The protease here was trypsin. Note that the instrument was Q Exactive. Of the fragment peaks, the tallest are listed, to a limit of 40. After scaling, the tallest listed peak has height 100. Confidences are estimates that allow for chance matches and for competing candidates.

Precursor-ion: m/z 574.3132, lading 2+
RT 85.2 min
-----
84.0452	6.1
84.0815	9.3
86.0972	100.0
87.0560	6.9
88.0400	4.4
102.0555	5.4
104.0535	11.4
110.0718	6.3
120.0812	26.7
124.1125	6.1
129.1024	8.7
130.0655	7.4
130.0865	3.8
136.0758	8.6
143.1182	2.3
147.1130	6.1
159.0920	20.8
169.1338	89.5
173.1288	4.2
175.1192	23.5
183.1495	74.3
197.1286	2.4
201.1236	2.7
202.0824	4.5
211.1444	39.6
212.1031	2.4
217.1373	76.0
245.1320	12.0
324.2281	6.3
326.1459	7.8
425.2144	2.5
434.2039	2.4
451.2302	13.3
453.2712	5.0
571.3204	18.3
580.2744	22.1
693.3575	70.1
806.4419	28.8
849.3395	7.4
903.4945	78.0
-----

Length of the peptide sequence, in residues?
The peptide is 9 residues long.

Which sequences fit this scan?
IMPLLEFER (confidence 99%)

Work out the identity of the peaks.
175.1192: y1, 451.2302: y3, 580.2744: y4, 693.3575: y5, 806.4419: y6, 903.4945: y7, 245.1320: b2, 434.2039: y3-NH3, 217.1373: a2, 183.1495: internal PL-CO, 211.1444: internal PL, 324.2281: internal PLL, 453.2712: internal PLLE, 84.0452: E-H2O immonium, 86.0972: L/I immonium, 102.0555: E immonium, 104.0535: M immonium, 120.0812: F immonium

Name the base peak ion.
Peak at m/z 86.0972, assigned L/I immonium: the immonium ion of leucine or isoleucine.

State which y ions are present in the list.
y1, y3, y4, y5, y6 and y7.

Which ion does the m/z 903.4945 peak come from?
m/z 903.4945 = y7; the last 7 residues (PLLEFER), charge 1+.